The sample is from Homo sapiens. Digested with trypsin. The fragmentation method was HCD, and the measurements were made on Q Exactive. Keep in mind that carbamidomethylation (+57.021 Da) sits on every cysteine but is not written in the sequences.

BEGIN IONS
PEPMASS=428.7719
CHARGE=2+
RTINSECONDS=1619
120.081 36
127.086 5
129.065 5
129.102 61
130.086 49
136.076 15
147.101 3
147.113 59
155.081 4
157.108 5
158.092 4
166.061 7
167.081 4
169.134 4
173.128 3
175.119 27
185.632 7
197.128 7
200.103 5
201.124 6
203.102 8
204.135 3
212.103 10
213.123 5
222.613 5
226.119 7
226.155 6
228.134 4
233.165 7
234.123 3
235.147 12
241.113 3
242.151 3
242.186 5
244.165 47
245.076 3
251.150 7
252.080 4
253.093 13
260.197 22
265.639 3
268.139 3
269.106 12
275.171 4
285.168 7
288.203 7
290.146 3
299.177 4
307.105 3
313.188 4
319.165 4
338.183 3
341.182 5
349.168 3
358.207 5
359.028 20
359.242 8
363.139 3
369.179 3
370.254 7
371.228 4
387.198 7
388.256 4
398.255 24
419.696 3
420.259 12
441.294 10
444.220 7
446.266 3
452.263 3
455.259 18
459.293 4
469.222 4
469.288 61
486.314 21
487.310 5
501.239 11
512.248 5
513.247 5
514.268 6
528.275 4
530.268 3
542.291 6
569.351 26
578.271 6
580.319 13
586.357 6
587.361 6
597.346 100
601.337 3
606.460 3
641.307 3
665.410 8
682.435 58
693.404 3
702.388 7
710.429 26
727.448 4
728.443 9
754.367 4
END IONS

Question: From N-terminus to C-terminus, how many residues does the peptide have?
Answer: 7 amino acid residues.

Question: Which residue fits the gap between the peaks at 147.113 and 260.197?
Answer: Spacing 113.084 -> leucine or isoleucine (L/I), residue mass 113.084.

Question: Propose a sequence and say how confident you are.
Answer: RQIAQLK, good

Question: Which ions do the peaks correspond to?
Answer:
| m/z | ion |
|---|---|
| 597.346 | b5 |
| 129.102 | y1-H2O |
| 469.288 | b4 |
| 147.113 | y1 |
| 682.435 | a6 |
| 130.086 | y1-NH3 |
| 569.351 | a5 |
| 710.429 | b6 |
| 398.255 | b3 |
| 260.197 | y2 |
| 580.319 | b5-NH3 |
| 420.259 | precursor-NH3(2+) |
| 235.147 | b4(2+) |
| 441.294 | a4 |
| 370.254 | a3 |
| 285.168 | b2 |
| 242.186 | y2-H2O |
| 313.188 | int QIA |
| 388.256 | y3 |
| 459.293 | y4 |
| 299.177 | b5(2+) |
| 371.228 | y3-NH3 |
| 268.139 | b2-NH3 |
| 693.404 | b6-NH3 |
| 452.263 | b4-NH3 |

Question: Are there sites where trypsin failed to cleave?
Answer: The number of missed sites is 1: after R1.